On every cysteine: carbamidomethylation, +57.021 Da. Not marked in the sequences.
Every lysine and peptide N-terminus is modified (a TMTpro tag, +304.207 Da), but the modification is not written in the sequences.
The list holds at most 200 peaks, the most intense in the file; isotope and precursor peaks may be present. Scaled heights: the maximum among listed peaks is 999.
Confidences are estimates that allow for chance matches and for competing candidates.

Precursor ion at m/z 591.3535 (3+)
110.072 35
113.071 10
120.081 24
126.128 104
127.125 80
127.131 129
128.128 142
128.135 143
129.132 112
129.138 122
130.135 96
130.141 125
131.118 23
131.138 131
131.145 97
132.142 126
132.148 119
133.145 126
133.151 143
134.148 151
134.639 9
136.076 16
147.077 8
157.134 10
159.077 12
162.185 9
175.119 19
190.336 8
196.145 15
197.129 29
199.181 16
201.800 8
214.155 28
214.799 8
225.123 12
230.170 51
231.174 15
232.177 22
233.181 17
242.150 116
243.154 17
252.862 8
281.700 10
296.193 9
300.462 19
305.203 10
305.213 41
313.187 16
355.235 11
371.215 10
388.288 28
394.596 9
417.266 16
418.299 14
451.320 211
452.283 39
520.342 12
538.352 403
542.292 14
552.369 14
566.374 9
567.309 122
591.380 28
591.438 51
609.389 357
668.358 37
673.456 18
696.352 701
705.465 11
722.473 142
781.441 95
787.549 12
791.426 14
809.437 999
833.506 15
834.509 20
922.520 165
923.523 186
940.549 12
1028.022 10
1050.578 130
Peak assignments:
y1 +K: 451.320
y2 +S: 538.352
y3 +A: 609.389
y4 +L: 722.473
b1 +F: 452.283
b2 +D: 567.309
b3 +E: 696.352
b4 +L: 809.437
b5 +L: 922.520
b6 +Q: 1050.578
y2-H2O: 520.342
y3-H2O: 591.380
y3-H2O^2+: 296.193
y5-NH3: 833.506
b4-H2O: 791.426
a3: 668.358
a4: 781.441
internal AS: 159.077
internal LQ-CO: 214.155
internal LQ: 242.150
internal QLA: 313.187
internal LLQ: 355.235
F immonium: 120.081
tag ion: 305.213
reporter: 126.128
reporter: 127.125
reporter: 127.131
reporter: 128.128
reporter: 128.135
reporter: 129.132
reporter: 129.138
reporter: 130.135
reporter: 130.141
reporter: 131.138
reporter: 131.145
reporter: 132.142
reporter: 132.148
reporter: 133.145
reporter: 133.151
reporter: 134.148
internal LQ isotope: 243.154
b5 isotope: 923.523
Sequence: FDELLQLASK (99%)
PTMs: only the fixed ones
Molecular formula: C69[13C]14H136N14[15N]4O23
Calculated monoisotopic mass: 1771.0377 Da
Error: +0.6 ppm
Share of listed intensity explained: 90%
Cleavages seen: 9 of 9
Source protein: 4'-phosphopantetheine phosphatase (PANK4, A0A9F2KVL7)
Residues: 230-239
Organism: Python bivittatus
Residues the ladder does not order: none

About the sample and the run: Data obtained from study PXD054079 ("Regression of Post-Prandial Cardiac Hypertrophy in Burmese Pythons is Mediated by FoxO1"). Sample source (organism): Python bivittatus. The sample was digested using trypsin. The measurements were made on Q Exactive HF-X. Multiply charged fragments may be listed at their singly charged m/z, since the data were charge-deconvoluted.